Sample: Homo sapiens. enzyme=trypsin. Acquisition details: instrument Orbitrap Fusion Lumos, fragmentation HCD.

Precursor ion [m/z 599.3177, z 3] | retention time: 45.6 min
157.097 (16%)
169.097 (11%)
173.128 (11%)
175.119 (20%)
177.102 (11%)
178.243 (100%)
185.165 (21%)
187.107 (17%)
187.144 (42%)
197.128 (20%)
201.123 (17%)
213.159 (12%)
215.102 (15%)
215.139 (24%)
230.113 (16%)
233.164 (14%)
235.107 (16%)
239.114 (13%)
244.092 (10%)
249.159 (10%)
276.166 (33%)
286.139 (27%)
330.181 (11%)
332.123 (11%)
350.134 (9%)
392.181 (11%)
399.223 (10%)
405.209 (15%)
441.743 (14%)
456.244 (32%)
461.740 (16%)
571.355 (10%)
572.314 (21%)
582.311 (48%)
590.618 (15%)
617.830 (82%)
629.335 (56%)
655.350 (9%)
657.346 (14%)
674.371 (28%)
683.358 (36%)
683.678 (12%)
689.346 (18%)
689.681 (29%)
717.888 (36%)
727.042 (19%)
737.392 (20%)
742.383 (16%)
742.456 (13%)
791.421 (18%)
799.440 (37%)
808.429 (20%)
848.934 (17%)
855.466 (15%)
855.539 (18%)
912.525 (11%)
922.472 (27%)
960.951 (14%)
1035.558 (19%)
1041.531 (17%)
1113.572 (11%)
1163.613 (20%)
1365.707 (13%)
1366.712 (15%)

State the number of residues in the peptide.
It has 17 residues.

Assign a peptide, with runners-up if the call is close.
VDFSLAGALNAGFKETR
ID confidence: 99%

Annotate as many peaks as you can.
175.119 (y1) | 276.166 (y2) | 405.209 (y3) | 737.392 (y6) | 808.429 (y7) | 922.472 (y8) | 461.740 (y8^2) | 1035.558 (y9) | 1163.613 (y11) | 582.311 (y11^2) | 617.830 (y12^2) | 674.371 (y13^2) | 717.888 (y14^2) | 791.421 (y15^2) | 848.934 (y16^2) | 215.102 (b2) | 1041.531 (b11-H2O) | 187.107 (a2) | 332.123 (int DFS-H2O) | 350.134 (int DFS)

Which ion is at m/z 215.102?
That's b2 at m/z 215.102, in other words the first 2 residues (VD), charge 1+.